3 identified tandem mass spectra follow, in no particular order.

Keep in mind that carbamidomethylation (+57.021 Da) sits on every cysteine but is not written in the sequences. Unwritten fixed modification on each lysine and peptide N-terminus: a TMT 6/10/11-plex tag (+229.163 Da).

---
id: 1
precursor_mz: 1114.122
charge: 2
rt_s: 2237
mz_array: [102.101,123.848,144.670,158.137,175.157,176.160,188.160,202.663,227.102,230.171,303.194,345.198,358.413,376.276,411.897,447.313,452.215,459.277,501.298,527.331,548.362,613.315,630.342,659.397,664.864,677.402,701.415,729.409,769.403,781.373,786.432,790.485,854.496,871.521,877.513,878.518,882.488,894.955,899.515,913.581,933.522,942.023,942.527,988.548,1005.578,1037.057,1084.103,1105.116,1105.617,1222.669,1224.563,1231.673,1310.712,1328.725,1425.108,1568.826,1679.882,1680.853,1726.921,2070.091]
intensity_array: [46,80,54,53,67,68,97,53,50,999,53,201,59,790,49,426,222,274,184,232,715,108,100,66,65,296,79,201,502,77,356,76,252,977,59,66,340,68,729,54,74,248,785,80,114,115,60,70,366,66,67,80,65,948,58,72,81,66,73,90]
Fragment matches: 376.276 y1, 447.313 y2, 548.362 y3, 677.402 y4, 790.485 y5, 877.513 y6, 1005.578 y7, 1231.673 y9, 1328.725 y10, 664.864 y10^2, 942.023 y15^2, 345.198 b1, 501.298 b2, 630.342 b3, 729.409 b4, 786.432 b5, 899.515 b6, 1222.669 b9, 1679.882 b13, 659.397 y4-H2O, 988.548 y7-NH3, 1310.712 y10-H2O, 933.522 y15-NH3^2, 613.315 b3-NH3, 769.403 b5-NH3, 882.488 b6-NH3, 701.415 a4, 871.521 a6, 1105.116 precursor-H2O^2, 1105.617 precursor-NH3^2, 227.102 int PE, 452.215 int PPEQ, 230.171 tag ion, 878.518 y6 isotope
Shortlist:
* DREVGIPPEQSLETAK, probability 0.99
PTMs: only the fixed ones | Chemical formula: C91[13C]8H165N23[15N]2O32 | Calculated mass: 2226.2262 Da | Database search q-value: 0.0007 | From protein: Actin-related protein 3 (Actr3, Q99JY9) | Protein's organism: Mus musculus

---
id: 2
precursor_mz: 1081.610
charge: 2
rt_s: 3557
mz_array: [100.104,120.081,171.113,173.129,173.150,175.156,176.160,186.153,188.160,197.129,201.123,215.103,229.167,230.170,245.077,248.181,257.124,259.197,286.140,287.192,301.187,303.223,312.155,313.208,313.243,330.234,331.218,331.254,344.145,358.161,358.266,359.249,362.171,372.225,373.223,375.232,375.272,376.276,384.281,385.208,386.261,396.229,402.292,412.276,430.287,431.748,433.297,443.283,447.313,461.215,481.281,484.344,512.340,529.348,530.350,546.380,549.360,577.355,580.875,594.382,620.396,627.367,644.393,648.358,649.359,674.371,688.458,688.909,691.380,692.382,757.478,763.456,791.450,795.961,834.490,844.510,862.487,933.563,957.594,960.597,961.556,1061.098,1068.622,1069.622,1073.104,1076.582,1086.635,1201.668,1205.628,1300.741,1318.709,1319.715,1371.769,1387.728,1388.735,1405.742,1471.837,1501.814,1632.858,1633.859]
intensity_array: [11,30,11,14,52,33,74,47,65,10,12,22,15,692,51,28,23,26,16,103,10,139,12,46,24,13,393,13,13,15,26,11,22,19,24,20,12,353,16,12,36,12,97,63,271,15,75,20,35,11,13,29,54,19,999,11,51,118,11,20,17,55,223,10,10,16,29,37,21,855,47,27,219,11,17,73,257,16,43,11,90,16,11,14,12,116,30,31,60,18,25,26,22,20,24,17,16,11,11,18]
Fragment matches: 376.276 y1, 433.297 y2, 530.350 y3, 644.393 y4, 757.478 y5, 844.510 y6, 957.594 y7, 1086.635 y8, 1201.668 y9, 1300.741 y10, 1371.769 y11, 331.218 b1, 430.287 b2, 577.355 b3, 692.382 b4, 791.450 b5, 862.487 b6, 961.556 b7, 1076.582 b8, 1205.628 b9, 1318.709 b10, 1405.742 b11, 1632.858 b13, 358.266 y1-H2O, 359.249 y1-NH3, 512.340 y3-H2O, 627.367 y4-NH3, 1068.622 y8-H2O, 412.276 b2-H2O, 674.371 b4-H2O, 1387.728 b11-H2O, 303.223 a1, 402.292 a2, 549.360 a3, 763.456 a5, 834.490 a6, 933.563 a7, 1073.104 precursor-NH3^2, 171.113 int VA, 173.129 int LS-CO, 201.123 int LS, 215.103 int DV, 245.077 int DE, 286.140 int DVA, 344.145 int VDE, 358.161 int DEL, 362.171 int VFD, 385.208 int DVAV, 120.081 imm. F, 230.170 tag ion, 1069.622 y8-H2O isotope, 1319.715 b10 isotope, 1388.735 b11-H2O isotope, 1633.859 b13 isotope
Shortlist:
* TVFDVAVDELSLNPGK, probability 0.99
PTMs: only the fixed ones | Chemical formula: C92[13C]8H162N20[15N]2O30 | Calculated mass: 2161.2036 Da | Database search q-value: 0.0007 | From protein: Hexokinase-2 (Hk2, O08528) | Protein's organism: Mus musculus

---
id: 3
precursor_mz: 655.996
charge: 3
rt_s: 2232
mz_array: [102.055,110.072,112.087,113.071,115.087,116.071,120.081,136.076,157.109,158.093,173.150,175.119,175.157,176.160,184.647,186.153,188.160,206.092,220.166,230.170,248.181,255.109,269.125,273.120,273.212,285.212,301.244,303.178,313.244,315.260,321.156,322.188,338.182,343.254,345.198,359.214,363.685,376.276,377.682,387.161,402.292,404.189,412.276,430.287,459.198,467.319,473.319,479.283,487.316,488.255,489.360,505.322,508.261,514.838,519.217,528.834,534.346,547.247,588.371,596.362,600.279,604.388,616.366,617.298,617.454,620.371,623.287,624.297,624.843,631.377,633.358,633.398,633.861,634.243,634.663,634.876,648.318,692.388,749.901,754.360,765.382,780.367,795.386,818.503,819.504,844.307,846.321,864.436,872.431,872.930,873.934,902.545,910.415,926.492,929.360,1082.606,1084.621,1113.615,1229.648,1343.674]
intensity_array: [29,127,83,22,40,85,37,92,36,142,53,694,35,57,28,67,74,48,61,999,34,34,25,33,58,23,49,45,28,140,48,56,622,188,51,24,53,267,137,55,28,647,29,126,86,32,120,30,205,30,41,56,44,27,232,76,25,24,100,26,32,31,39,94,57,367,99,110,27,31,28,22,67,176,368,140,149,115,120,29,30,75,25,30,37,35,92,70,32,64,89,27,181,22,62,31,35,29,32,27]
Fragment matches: 175.119 y1, 404.189 y4, 519.217 y5, 634.243 y6, 846.321 y8, 343.254 b1, 430.287 b2, 616.366 b3, 487.316 b4^2, 157.109 y1-H2O, 158.093 y1-NH3, 273.120 y2-NH3, 387.161 y4-NH3, 929.360 y9-CH4SO, 412.276 b2-H2O, 315.260 a1, 402.292 a2, 588.371 a3, 634.663 precursor-CH4SO^3, 631.377 int SWK, 112.087 imm. R-NH3, 230.170 tag ion
Shortlist:
* LSWKM(ox)PDDDGGDR, probability 0.98
PTMs: oxidation on M5 | Chemical formula: C78[13C]8H134N20[15N]2O28S | Calculated mass: 1964.9668 Da | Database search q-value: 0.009 | From protein: Titin (Ttn, A2ASS6) | Protein's organism: Mus musculus

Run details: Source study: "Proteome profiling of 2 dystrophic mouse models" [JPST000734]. The biological material was derived from Mus musculus. The proteins were cleaved with trypsin. Tandem mass spectra were obtained on Q Exactive by means of HCD fragmentation.